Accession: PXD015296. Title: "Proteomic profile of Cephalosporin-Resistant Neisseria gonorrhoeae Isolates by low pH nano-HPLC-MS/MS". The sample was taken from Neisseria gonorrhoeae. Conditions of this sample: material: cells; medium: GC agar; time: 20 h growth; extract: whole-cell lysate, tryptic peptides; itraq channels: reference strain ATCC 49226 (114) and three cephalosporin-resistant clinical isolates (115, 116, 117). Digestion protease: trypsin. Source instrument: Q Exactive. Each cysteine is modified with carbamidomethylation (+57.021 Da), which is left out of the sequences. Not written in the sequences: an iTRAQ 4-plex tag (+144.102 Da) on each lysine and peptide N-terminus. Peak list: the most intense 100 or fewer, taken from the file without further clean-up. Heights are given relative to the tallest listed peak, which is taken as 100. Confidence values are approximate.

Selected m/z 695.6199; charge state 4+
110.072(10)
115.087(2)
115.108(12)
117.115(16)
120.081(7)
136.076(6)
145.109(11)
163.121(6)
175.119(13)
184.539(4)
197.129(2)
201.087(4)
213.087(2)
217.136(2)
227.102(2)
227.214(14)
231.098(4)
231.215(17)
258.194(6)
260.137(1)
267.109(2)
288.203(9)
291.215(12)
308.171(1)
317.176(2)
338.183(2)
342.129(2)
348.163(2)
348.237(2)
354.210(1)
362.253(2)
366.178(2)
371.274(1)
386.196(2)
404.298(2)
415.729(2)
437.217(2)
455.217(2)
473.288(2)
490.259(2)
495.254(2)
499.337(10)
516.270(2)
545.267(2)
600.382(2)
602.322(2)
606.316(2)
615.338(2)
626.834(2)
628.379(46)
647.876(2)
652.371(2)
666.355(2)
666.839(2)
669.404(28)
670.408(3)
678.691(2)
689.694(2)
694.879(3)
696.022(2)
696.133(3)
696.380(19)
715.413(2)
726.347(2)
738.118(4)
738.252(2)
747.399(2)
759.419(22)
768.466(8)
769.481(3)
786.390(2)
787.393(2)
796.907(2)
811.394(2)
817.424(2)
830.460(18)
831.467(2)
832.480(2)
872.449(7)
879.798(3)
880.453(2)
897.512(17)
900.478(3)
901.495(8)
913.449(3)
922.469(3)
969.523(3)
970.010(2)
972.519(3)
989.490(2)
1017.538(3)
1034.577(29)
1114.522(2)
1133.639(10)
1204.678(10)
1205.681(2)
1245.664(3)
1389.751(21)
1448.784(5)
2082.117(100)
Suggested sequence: ILQEMAAAETEMLAVHEVPQGVLR
Probability: 99%
Other candidates: n/a
Calculated monoisotopic mass: 2778.4530 Da | Precursor mass error: -0.9 ppm | Share of listed intensity explained: 50% | Bonds covered: 17 of 23
Explained peaks:
175.119 y1
288.203 y2
669.404 y6
768.466 y7
897.512 y8
1034.577 y9
1133.639 y10
1204.678 y11
1448.784 y13
258.194 b1
371.274 b2
499.337 b3
628.379 b4
759.419 b5
830.460 b6
901.495 b7
972.519 b8
652.371 y6-NH3
1017.538 y9-NH3
600.382 a4
197.129 int(VP)
201.087 int(AE)
213.087 int(ET-H2O)
231.098 int(ET)
267.109 int(HE)
308.171 int(AVH)
348.163 int(VHE-H2O)
366.178 int(VHE)
437.217 int(AVHE)
110.072 Imm-H
145.109 intact tag
115.108 reporter
117.115 reporter
670.408 y6 isotope
831.467 b6 isotope
1205.681 y11 isotope